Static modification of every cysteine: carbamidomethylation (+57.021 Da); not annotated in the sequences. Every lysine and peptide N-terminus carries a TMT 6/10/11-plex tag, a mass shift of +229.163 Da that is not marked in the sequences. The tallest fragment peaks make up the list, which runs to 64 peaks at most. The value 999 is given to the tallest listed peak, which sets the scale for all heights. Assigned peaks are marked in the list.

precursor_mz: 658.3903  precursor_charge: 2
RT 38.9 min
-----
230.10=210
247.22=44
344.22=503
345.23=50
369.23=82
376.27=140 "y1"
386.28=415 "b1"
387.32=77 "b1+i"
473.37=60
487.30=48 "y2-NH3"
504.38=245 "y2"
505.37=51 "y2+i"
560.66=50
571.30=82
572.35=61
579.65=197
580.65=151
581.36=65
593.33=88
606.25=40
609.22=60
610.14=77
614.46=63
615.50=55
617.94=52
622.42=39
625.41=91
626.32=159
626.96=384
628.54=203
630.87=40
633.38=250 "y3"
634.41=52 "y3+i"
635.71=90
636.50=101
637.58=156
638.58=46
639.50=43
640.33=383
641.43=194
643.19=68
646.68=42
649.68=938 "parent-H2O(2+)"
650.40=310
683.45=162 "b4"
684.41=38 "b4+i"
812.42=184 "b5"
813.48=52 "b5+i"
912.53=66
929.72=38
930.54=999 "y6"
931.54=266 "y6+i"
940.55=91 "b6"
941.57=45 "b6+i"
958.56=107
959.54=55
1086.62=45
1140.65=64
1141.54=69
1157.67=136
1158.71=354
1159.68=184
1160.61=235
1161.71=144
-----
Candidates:
* RPAEEQK (0.80)
Neutral mass: 1314.766 Da

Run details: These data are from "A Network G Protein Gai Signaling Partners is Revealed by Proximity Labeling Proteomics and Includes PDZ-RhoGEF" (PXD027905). Organism: Homo sapiens. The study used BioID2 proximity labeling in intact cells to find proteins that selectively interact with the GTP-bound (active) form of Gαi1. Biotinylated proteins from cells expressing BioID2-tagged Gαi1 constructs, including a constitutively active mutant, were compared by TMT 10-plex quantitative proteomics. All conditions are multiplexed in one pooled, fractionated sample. Digestion enzyme: trypsin. Which instrument and fragmentation? Orbitrap Fusion and CID. Fragment masses are of low resolution, good to about 0.5 m/z.